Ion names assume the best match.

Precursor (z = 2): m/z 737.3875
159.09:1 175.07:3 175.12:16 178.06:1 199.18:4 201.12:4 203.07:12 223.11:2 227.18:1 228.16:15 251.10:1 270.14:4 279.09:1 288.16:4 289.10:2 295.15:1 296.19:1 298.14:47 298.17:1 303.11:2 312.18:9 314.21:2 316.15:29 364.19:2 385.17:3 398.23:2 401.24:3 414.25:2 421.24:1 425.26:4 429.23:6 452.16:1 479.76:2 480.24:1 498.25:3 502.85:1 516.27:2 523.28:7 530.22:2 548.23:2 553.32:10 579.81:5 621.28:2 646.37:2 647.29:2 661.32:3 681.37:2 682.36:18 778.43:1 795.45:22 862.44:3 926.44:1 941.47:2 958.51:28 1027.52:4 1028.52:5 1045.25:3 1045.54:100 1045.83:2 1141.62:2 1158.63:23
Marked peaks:
175.07: a(2)
175.12: y(1)
199.18: int. LI-CO
201.12: int. SL
203.07: b(2)
223.11: int. SY-CO
227.18: int. LI
251.10: int. SY
288.16: a(3)
295.15: y(2)-NH3
298.14: b(3)-H2O
312.18: y(2)
314.21: int. SLI
316.15: b(3)
364.19: int. ISY
398.23: y(6)^2+
401.24: a(4)
425.26: y(3)
429.23: b(4)
479.76: y(7)^2+
498.25: b(5)-H2O
516.27: b(5)
523.28: y(8)^2+
553.32: y(4)
579.81: y(9)^2+
661.32: b(6)-H2O
682.36: y(5)
795.45: y(6)
958.51: y(7)
1028.52: y(8)-NH3
1045.54: y(8)
1158.63: y(9)
Top hit: DSLISYLEQIHR, 0.99
PTMs: none | Monoisotopic mass: 1472.7623 Da | Precursor error: -1.3 ppm | Share of listed intensity explained: 85% | Bond coverage: 10 of 11 | Species: Equus caballus | Precursor neutral mass: 1472.760 Da | Order not fixed by the main ion series: D1-S2

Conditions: Sampled organism(s): Equus caballus. Sample conditions: material: spermatozoa (semen pellet). Digestion was done with trypsin. The peptide ions were fragmented by HCD; the mass spectrometer was Q Exactive HF.